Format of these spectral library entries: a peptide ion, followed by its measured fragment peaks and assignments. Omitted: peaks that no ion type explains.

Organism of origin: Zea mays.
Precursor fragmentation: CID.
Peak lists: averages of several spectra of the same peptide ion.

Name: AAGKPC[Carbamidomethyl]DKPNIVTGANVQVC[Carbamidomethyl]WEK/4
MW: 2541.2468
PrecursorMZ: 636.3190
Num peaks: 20
310.18 5 b4-H2O
462.22 21 y3
576.78 19 b11++
622.26 54 y4
626.32 16 b12++
696.84 11 b14-NH3++
700.29 18 b7
705.35 25 b14++
721.32 100 y5
732.36 11 b15-NH3++
740.87 33 b15++
788.89 9 b16-H2O++
789.38 11 b16-NH3++
797.89 46 b16++
798.39 51 b16++ isotope
828.39 10 b8
831.36 8 y6-H2O
832.35 57 y6-NH3
849.38 86 y6
948.44 11 y7
Confidence: 0.99

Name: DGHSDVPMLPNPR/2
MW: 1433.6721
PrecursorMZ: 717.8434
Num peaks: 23
272.17 5 y2
292.09 5 b3-H2O
310.11 8 b3
397.14 3 b4
483.26 12 y4
494.15 6 b5-H2O
512.17 16 b5
583.24 22 a6
593.22 4 b6-H2O
596.34 7 y5
611.23 60 b6
623.31 5 y11-NH3++
631.81 14 y11++
651.82 5 y12-NH3++
660.32 4 y12++
660.82 5 y12++ isotope
708.82 23 precursor-H2O++
824.43 100 y7
839.32 6 b8
923.50 21 y8
952.41 7 b9
1038.53 15 y9
1125.56 14 y10
Confidence: 0.99

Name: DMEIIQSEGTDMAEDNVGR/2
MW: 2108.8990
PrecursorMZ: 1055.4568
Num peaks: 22
376.11 58 b3
445.25 13 y4
489.19 100 b4
560.27 27 y5
602.28 93 b5
689.31 34 y6
730.33 62 b6
760.35 38 y7
811.35 27 y15++
817.36 39 b7
867.89 21 y16++
891.39 24 y8
928.40 23 b8-H2O
946.41 23 b8
1003.43 12 b9
1006.41 25 y9
1046.44 36 precursor-H2O++
1107.46 14 y10
1164.48 41 y11
1293.53 19 y12
1380.55 28 y13
1508.61 19 y14
Confidence: 0.99